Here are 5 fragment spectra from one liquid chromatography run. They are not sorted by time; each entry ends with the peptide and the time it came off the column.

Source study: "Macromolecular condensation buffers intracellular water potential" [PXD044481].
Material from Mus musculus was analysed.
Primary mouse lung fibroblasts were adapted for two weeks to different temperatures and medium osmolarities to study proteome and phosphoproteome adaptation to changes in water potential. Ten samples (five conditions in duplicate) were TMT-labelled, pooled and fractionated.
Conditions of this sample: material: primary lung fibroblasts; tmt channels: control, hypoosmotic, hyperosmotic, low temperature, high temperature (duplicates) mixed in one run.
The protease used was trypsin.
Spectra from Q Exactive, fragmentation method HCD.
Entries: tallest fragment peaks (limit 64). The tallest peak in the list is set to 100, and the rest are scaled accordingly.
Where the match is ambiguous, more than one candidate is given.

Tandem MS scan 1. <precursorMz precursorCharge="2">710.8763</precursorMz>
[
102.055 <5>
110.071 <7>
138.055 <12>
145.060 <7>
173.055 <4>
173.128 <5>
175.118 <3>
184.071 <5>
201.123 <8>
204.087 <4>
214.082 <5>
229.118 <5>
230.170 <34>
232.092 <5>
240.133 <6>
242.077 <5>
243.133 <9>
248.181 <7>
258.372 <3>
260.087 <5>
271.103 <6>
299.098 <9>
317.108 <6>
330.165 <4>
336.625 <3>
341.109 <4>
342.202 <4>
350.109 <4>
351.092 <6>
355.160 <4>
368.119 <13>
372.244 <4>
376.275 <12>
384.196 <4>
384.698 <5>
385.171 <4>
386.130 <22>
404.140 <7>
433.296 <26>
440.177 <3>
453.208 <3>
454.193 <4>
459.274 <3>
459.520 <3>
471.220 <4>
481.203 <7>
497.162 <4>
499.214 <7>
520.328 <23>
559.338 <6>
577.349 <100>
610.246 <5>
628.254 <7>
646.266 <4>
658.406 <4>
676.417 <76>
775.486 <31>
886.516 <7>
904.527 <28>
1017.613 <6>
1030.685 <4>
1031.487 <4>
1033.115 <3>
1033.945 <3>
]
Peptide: DGSGSIEVVGSGK[TMT6plex]
P(correct): 0.99
Not ruled out: none in contention
Assigned peaks: [(376.275, "y1+"), (433.296, "y2+"), (520.328, "y3+"), (577.349, "y4+"), (676.417, "y5+"), (775.486, "y6+"), (904.527, "y7+"), (1017.613, "y8+"), (173.055, "b2+"), (260.087, "b3+"), (317.108, "b4+"), (404.140, "b5+"), (646.266, "b7+"), (559.338, "y4-H2O+"), (658.406, "y5-H2O+"), (886.516, "y7-H2O+"), (242.077, "b3-H2O+"), (299.098, "b4-H2O+"), (386.130, "b5-H2O+"), (499.214, "b6-H2O+"), (628.254, "b7-H2O+"), (145.060, "a2+"), (232.092, "a3+"), (173.128, "internal SI-CO"), (201.123, "internal SI"), (229.118, "internal EV"), (243.133, "internal IE"), (330.165, "internal SIE"), (342.202, "internal IEV"), (102.055, "immonium E"), (230.170, "cleaved tag")]
Elution time: 59.5 minutes

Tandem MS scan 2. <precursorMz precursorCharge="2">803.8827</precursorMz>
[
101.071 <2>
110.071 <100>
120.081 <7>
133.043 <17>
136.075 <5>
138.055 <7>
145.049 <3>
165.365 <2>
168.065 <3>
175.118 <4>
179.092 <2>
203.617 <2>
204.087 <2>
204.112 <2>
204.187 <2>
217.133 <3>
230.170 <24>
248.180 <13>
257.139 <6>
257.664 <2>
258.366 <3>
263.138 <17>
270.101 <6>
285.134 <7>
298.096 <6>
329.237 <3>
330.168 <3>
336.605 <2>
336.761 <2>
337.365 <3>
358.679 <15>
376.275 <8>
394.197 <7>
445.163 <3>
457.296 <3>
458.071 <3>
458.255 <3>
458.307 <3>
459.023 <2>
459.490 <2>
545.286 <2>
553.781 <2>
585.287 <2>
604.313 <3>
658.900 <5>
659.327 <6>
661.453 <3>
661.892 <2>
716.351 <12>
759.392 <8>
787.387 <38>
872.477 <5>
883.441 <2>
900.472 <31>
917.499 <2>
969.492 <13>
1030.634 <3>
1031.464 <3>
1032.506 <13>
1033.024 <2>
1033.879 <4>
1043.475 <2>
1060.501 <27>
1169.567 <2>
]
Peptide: [TMT6plex]-GGNSNGALC[Carbamidomethyl]HFPF
P(correct): 0.99
Not ruled out: none in contention
Assigned peaks: [(263.138, "y2+"), (458.255, "b3+"), (545.286, "b4+"), (659.327, "b5+"), (716.351, "b6+"), (787.387, "b7+"), (900.472, "b8+"), (1060.501, "b9+"), (883.441, "b8-NH3+"), (1043.475, "b9-NH3+"), (759.392, "a7+"), (872.477, "a8+"), (1032.506, "a9+"), (257.139, "internal HF-CO"), (270.101, "internal C[Carbamidomethyl]H-CO"), (285.134, "internal HF"), (298.096, "internal C[Carbamidomethyl]H"), (445.163, "internal C[Carbamidomethyl]HF"), (110.071, "immonium H"), (120.081, "immonium F"), (133.043, "immonium C(cam)"), (230.170, "cleaved tag")]
Elution time: 116.7 minutes

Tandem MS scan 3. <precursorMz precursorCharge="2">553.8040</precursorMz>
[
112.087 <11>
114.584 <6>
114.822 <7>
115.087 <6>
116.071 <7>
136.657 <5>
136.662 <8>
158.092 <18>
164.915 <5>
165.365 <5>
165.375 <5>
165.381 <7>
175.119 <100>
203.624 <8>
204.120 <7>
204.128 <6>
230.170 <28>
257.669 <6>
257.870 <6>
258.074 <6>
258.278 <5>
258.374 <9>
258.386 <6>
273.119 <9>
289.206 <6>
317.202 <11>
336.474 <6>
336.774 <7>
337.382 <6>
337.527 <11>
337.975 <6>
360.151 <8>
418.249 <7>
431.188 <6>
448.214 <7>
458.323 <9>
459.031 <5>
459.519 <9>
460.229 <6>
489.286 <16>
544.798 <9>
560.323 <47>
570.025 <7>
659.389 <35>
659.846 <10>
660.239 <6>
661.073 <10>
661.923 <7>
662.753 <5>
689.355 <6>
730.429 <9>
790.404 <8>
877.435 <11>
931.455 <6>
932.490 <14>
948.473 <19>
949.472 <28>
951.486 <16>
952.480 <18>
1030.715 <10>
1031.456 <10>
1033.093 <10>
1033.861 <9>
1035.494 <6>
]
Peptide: [TMT6plex]-STAAVASDR
P(correct): 0.99
Not ruled out: none in contention
Assigned peaks: [(175.119, "y1+"), (448.214, "y4+"), (689.355, "y7+"), (790.404, "y8+"), (317.202, "b1+"), (418.249, "b2+"), (489.286, "b3+"), (560.323, "b4+"), (659.389, "b5+"), (730.429, "b6+"), (932.490, "b8+"), (158.092, "y1-NH3+"), (273.119, "y2-NH3+"), (360.151, "y3-NH3+"), (431.188, "y4-NH3+"), (289.206, "a1+"), (544.798, "precursor-H2O++"), (112.087, "immonium R-NH3"), (230.170, "cleaved tag")]
Elution time: 27.6 minutes

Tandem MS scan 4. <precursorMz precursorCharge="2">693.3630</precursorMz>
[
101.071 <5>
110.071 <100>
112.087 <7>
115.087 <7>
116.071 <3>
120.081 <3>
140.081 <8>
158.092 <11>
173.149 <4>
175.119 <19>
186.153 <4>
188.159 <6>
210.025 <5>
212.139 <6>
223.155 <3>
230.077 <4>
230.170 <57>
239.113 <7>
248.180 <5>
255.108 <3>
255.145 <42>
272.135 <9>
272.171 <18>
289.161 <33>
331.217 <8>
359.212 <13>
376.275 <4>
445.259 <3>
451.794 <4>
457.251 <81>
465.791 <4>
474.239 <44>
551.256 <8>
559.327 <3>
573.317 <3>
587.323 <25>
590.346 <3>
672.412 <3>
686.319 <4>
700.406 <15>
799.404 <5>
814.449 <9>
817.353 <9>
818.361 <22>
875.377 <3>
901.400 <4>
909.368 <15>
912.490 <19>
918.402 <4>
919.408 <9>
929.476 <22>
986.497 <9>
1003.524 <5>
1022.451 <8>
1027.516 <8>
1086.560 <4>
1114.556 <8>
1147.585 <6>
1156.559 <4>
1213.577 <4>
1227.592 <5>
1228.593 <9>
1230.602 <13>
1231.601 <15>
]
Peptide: [TMT6plex]-EDLLNN[Deamidated]GQPR
P(correct): 0.99
Not ruled out: none in contention
Assigned peaks: [(175.119, "y1+"), (272.171, "y2+"), (457.251, "y4+"), (686.319, "y6+"), (799.404, "y7+"), (912.490, "y8+"), (1027.516, "y9+"), (359.212, "b1+"), (474.239, "b2+"), (587.323, "b3+"), (700.406, "b4+"), (814.449, "b5+"), (929.476, "b6+"), (986.497, "b7+"), (1114.556, "b8+"), (158.092, "y1-NH3+"), (255.145, "y2-NH3+"), (331.217, "a1+"), (559.327, "a3+"), (672.412, "a4+"), (1086.560, "a8+"), (230.077, "internal NN[Deamidated]"), (101.071, "immonium Q"), (112.087, "immonium R-NH3"), (230.170, "cleaved tag")]
Elution time: 67.3 minutes

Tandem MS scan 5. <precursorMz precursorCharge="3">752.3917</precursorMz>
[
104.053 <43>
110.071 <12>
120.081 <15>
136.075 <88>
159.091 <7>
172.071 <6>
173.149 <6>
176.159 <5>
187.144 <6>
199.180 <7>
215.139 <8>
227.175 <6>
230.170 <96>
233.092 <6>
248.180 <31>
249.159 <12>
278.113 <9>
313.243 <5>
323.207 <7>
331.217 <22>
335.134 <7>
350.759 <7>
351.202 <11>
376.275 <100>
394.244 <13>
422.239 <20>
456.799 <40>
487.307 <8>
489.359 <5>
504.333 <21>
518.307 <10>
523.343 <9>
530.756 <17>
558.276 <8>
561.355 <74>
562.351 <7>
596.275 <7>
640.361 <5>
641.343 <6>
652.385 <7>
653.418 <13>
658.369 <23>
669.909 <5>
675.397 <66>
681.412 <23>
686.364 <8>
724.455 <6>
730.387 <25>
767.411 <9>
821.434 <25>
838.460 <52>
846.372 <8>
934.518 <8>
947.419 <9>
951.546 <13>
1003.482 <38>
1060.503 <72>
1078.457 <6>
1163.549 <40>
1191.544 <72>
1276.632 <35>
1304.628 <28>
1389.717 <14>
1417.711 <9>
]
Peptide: ITFRPDSADGMLLYNGQK[TMT6plex]
P(correct): 0.99
Not ruled out: none in contention
Assigned peaks: [(376.275, "y1+"), (504.333, "y2+"), (561.355, "y3+"), (675.397, "y4+"), (838.460, "y5+"), (951.546, "y6+"), (215.139, "b2+"), (518.307, "b4+"), (730.387, "b6+"), (1003.482, "b9+"), (1060.503, "b10+"), (530.756, "b10++"), (1191.544, "b11+"), (596.275, "b11++"), (1304.628, "b12+"), (1417.711, "b13+"), (487.307, "y2-NH3+"), (658.369, "y4-NH3+"), (821.434, "y5-NH3+"), (934.518, "y6-NH3+"), (187.144, "a2+"), (1163.549, "a11+"), (1276.632, "a12+"), (1389.717, "a13+"), (172.071, "internal NG"), (199.180, "internal LL-CO"), (227.175, "internal LL"), (278.113, "internal YN"), (335.134, "internal YNG"), (104.053, "immonium M"), (120.081, "immonium F"), (136.075, "immonium Y"), (230.170, "cleaved tag")]
Elution time: 111.6 minutes